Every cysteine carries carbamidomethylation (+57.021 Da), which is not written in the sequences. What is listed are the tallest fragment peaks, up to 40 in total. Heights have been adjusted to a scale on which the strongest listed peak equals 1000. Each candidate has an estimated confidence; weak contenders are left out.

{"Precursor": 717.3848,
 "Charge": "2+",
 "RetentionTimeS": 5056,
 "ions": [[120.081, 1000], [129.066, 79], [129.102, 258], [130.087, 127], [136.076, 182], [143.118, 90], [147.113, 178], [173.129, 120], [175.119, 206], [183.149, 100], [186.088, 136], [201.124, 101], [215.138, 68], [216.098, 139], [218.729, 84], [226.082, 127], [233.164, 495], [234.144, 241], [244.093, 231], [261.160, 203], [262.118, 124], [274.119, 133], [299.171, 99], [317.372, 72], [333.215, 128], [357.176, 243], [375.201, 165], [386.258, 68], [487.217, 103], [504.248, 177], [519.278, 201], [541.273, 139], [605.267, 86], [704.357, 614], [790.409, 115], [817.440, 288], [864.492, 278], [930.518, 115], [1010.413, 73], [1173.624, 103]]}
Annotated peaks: y1 +K 147.11 | y2 +S 234.14 | y3 +V 333.22 | y5 +GE 519.28 | y7 +GQ 704.36 | y8 +I 817.44 | y9 +L 930.52 | y11 +NE 1173.62 | b2 +LF 261.16 | b3 +N 375.20 | b4 +E 504.25 | y1-H2O 129.10 | y1-NH3 130.09 | b4-NH3 487.22 | a2 233.16 | int(GQ) 186.09 | int(NE-CO) 216.10 | int(NE-H2O) 226.08 | int(NE) 244.09 | int(FN) 262.12 | int(IGQ) 299.17 | int(NEL) 357.18 | Imm-F 120.08
Possible peptides:
1) LFNELIGQGEVSK | high
Mods: none; Formula: C64H104N16O21; Monoisotopic mass: 1432.7562 Da; Explained intensity: 73%; Bond coverage: 9 of 12; Protein match: Phage-related protein (PMI3496, B4F2R2); Location: 382-394; Taxon: Proteus mirabilis; Stretches of unproven order: L1-F2, G7-Q8, G9-E10

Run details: The study covers Candida albicans and Proteus mirabilis HI4320. The study asks why coinfection of enterocytes with Candida albicans and Proteus mirabilis causes more host cell damage than either microbe alone. For proteomics, P. mirabilis was grown in plain cell culture medium (KBM) or in Candida-conditioned KBM (CCM) for 5 h. Bacterial pellets (proteome) and supernatants (secretome) were analysed to compare hemolysin HpmA abundance. Recorded for this sample: strain: HI4320; medium: KBM cell culture medium; treatment: none (unconditioned medium); time: 5 h. Proteolysis was carried out with trypsin. Measurements were performed with Q Exactive HF as the instrument.